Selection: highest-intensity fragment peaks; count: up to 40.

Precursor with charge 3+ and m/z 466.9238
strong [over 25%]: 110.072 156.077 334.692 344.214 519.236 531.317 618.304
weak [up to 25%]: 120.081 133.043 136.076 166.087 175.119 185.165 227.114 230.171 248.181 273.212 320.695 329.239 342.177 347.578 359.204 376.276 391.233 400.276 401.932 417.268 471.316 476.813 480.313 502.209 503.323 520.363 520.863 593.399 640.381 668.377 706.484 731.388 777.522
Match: [TMT6plex]-VAMHLVC[Carbamidomethyl]PSR
ID confidence: almost certain, 99%
Modifications: a TMT 6/10/11-plex tag on the N-terminus and carbamidomethylation on C7 | Calculated mass: 1397.7475 Da | Share of listed intensity explained: 65% | Bond coverage: 8 of 9 | Protein: Beta-1,4-glucuronyltransferase 1 (B4gat1, D3ZHA1) | Position in protein: 153-162 | Precursor neutral mass: 1397.750 Da | Order not fixed by the main ion series: P8-S9
Identified fragments: 175.119 (y1), 359.204 (y3), 519.236 (y4), 618.304 (y5), 731.388 (y6), 329.239 (b1), 400.276 (b2), 531.317 (b3), 668.377 (b4), 334.692 (b4^2), 391.233 (b5^2), 342.177 (y3-NH3), 502.209 (y4-NH3), 503.323 (a3), 640.381 (a4), 110.072 (imm H), 133.043 (imm C(cam)), 230.171 (intact tag)

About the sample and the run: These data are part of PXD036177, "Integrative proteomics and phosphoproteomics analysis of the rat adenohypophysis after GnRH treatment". The sample material stems from Rattus norvegicus. Recorded for this sample: material: adenohypophysis; multiplexed conditions: negative control and GnRH (gonadorelin) treated. Digest: trypsin. Precursors were fragmented using HCD; instrument: Q Exactive HF.